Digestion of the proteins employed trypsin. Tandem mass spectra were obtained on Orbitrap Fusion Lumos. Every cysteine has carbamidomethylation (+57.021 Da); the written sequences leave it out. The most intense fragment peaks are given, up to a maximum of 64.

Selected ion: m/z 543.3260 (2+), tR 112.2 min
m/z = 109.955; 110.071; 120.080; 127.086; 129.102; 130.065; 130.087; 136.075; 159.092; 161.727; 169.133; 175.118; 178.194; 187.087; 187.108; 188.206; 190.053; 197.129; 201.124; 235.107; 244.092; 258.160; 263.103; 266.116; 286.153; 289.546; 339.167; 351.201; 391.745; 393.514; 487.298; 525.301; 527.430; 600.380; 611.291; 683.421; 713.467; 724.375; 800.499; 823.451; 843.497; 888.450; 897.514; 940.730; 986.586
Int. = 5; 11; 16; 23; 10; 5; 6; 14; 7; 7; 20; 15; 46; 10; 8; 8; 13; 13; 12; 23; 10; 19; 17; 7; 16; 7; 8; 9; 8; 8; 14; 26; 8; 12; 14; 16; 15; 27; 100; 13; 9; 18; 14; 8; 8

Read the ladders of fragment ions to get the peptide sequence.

Precursor record: m/z 543.3260 | charge 2+ | neutral mass 1084.637 Da.

y series read C-terminus first; origin at water plus a proton (19.018):
y1 175.118: +156.100 = R
y 487.298: +312.180 = an unresolved gap
y 600.380: +113.082 = L/I
y 713.467: +113.087 = L/I
y 800.499: +87.032 = S
y 986.586: +186.087 = W
Remainder from the last y ion to MH+: 99.06 = V

That gives VWSLL[312.180]R; these steps do not settle the rest. Each L may be isoleucine.

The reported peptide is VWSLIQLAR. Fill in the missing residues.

312.180: QLA, 312.180 by calculation
The peptide's calculated mass is 1084.639 Da.

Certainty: 99%
Fragment annotation: 159.092 (immonium W), 175.118 (y1), 258.160 (a2), 286.153 (b2), 391.745 (y7-H2O++), 487.298 (y4), 600.380 (y5), 713.467 (y6), 800.499 (y7), 986.586 (y8)